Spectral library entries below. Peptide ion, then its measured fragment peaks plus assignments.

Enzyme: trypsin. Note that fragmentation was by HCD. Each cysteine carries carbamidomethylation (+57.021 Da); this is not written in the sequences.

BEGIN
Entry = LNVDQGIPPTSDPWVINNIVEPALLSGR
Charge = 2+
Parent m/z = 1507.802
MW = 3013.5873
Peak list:
1777.995:100 (y_16)
498.219:93 (int PPTSD)
713.430:79 (y_7)
2275.186:36 (y_21)
228.134:25 (b_2)
2277.227:23
1282.713:23 (y_12)
1395.801:22 (y_13)
842.478:21 (y_8)
941.537:19 (y_9)
401.166:18 (int PTSD)
301.113:16 (int DQG)
1138.097:15 (y_21++)
383.197:15
319.173:12 (y_3)
1494.863:11 (y_14)
244.092:11 (int DQ)
627.309:11 (b_6)
282.180:10 (int PAL)
1168.668:10 (y_11)
296.161:10 (int PPT)
432.259:9 (y_4)
284.138:9 (int PW)
480.213:9
880.425:9
2258.191:9 (y_21-NH3)
1760.961:8 (y_16-NH3)
1054.619:8 (y_10)
296.197:8
214.119:8 (int NV)
993.501:7
299.172:7 (int QGI)
781.353:7
232.140:7 (y_2)
386.204:7
414.199:6 (int DQGI)
2178.102:6
852.429:6
395.268:6 (int PALL)
254.150:5
327.202:5 (b_3)
442.232:5 (b_4)
696.405:5 (y_7-NH3)
740.394:5 (b_7)
329.146:5 (int NVD)
510.294:5
724.375:5 (int PWVINN)
211.144:5 (int IP)
1265.692:5 (y_12-NH3)
753.358:5
226.119:5
343.161:5 (int VDQ)
610.281:4 (b_6-NH3)
582.293:4
545.344:4 (y_5)
1894.046:4
965.505:4
723.372:4 (b_7-NH3)
1892.986:4
233.127:4
575.249:4
342.178:4 (int INN)
283.142:4
1563.775:4
400.180:4 (int VDQG)
593.260:4
695.382:4
339.166:4
426.236:4
425.201:4 (b_4-NH3)
216.099:4 (int DQ-CO)
497.309:4
365.181:4
252.134:4
379.159:4
525.265:4
1680.930:3 (y_15)
853.422:3
351.165:3
256.143:3 (int PW-CO)
707.351:3
212.103:3
783.383:3
369.177:3
2083.078:3
500.232:3
396.187:3
411.227:3 (int EPAL)
365.221:3 (int GIPP)
211.107:3 (b_2-NH3)
271.177:3
1151.629:3 (y_11-NH3)
2277.890:3
252.918:3
1681.958:3
284.196:3
706.361:3
2607.151:3
284.090:3
514.222:3
END
Confidence: very strong

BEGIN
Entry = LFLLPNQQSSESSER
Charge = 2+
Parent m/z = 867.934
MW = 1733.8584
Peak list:
261.159:100 (b_2)
233.165:72 (a_2)
1248.542:38 (y_11)
120.081:36 (imm F)
175.119:22 (y_1)
127.087:15
212.103:15 (int PN)
374.243:13 (b_3)
129.102:12
340.162:10 (int PNQ)
478.225:10 (y_4)
136.075:7
781.338:7 (y_7)
1231.518:6 (y_11-NH3)
1151.499:6 (y_10)
130.086:5
240.098:5
195.076:5
909.395:5 (y_8)
158.092:5 (y_1-NH3)
1361.641:4 (y_12)
329.222:4
261.131:4
694.304:4 (y_6)
1020.425:4 (y_9-NH3)
199.070:4 (int SE-H2O)
129.066:4
1037.453:4 (y_9)
183.149:4 (int LP-CO)
227.175:4 (int LL)
1474.691:3 (y_13)
825.462:3
185.164:3
323.133:3
211.145:3 (int LP)
226.118:3
167.081:3
213.160:3
357.186:3
204.134:3
391.194:3 (y_3)
186.123:3
138.728:3
820.922:3
171.112:3
201.123:3
257.125:3 (int QQ)
199.180:3 (int LL-CO)
120.074:3
155.081:3
184.108:2 (int PN-CO)
213.086:2
141.102:2
217.080:2 (int SE)
632.338:2
216.135:2
269.122:2
187.071:2
373.113:2
226.082:2
288.098:2
243.108:2 (int NQ)
354.138:2
212.084:2
275.351:2
211.106:2
443.185:2
234.147:2
239.114:2
139.086:2
125.070:2
157.666:2
146.093:2
185.129:2
120.769:2
END
Confidence: very strong